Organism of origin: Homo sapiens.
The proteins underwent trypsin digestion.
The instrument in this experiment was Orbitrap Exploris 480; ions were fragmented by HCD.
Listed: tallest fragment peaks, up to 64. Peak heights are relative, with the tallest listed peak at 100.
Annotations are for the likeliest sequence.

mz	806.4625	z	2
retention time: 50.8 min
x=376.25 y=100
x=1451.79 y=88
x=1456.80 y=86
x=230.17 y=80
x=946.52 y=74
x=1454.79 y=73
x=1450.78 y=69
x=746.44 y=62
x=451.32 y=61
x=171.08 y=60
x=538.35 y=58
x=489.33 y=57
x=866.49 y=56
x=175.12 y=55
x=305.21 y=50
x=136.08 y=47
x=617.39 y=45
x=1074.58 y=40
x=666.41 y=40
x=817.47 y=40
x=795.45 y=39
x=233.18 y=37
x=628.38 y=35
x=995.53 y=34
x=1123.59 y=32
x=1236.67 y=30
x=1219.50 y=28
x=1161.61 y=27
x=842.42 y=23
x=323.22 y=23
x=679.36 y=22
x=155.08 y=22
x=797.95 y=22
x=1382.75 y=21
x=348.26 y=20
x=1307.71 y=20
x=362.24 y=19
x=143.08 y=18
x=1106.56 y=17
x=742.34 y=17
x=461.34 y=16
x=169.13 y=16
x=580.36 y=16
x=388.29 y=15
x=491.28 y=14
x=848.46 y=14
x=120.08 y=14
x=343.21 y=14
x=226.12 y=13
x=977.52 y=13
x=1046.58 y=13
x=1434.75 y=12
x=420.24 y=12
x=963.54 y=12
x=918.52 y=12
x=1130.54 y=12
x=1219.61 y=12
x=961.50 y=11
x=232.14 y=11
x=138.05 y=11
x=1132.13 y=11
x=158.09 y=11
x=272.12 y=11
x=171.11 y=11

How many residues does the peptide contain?
Peptide length = 9 residues.

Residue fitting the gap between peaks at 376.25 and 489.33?
The peaks are 113.08 apart, matching leucine or isoleucine (L/I) with residue mass 113.08.

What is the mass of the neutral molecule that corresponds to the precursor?
Take the m/z, subtract 1.00728, multiply what remains by 2, and you get 1610.910 Da.

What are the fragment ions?
305.21 intact tag; 348.26 a1; 376.25 b1; 451.32 y1; 461.34 a2; 489.33 b2; 538.35 y2; 617.39 b3; 666.41 y3; 746.44 b4; 795.45 y4; 797.95 prec-17^2+; 817.47 b5; 866.49 y5; 918.52 a6; 946.52 b6; 977.52 y6-18; 995.53 y6; 1046.58 a7; 1074.58 b7; 1106.56 y7-17; 1123.59 y7; 1161.61 b8; 1236.67 y8

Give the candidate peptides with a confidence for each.
#1 (+304.21)-ALQEAEQSK(+304.21) | 99%